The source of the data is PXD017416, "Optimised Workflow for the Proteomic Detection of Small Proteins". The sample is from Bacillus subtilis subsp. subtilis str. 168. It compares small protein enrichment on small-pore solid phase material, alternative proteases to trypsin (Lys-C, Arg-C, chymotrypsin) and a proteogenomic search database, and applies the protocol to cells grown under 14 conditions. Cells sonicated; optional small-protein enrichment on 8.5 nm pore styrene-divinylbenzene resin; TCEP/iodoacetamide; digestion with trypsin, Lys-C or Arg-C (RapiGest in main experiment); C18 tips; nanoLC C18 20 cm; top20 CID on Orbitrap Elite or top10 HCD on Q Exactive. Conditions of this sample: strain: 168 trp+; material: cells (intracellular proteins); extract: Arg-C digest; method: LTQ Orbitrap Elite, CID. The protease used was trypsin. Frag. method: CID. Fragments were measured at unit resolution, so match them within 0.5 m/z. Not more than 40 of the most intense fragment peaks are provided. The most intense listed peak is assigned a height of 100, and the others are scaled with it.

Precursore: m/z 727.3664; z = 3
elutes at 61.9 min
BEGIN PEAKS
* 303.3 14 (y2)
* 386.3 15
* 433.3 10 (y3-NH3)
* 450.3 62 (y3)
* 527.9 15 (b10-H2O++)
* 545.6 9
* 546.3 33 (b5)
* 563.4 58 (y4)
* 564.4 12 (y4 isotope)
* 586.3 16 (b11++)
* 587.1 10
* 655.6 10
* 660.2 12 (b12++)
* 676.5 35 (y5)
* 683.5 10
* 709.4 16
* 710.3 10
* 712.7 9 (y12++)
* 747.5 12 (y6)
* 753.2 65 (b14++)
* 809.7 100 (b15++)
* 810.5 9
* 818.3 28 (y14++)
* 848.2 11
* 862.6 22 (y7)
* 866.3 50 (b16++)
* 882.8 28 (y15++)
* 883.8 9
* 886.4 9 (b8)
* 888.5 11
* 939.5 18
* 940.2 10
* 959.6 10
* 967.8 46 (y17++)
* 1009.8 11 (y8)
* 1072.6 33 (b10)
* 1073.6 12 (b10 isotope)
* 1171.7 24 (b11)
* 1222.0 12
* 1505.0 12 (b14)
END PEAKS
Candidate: VFGIEPNESVVFDAILM[Oxidation]QR
Assignment confidence: firm, 99%
Close rivals: none found
Elemental formula: C98H154N24O30S
Monoisotopic mass: 2179.0983 Da
Precursor error: -9.6 ppm
Share of listed intensity explained: 81%
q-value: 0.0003
Neutral mass: 2179.077 Da
Cleavage: one end was not made by the enzyme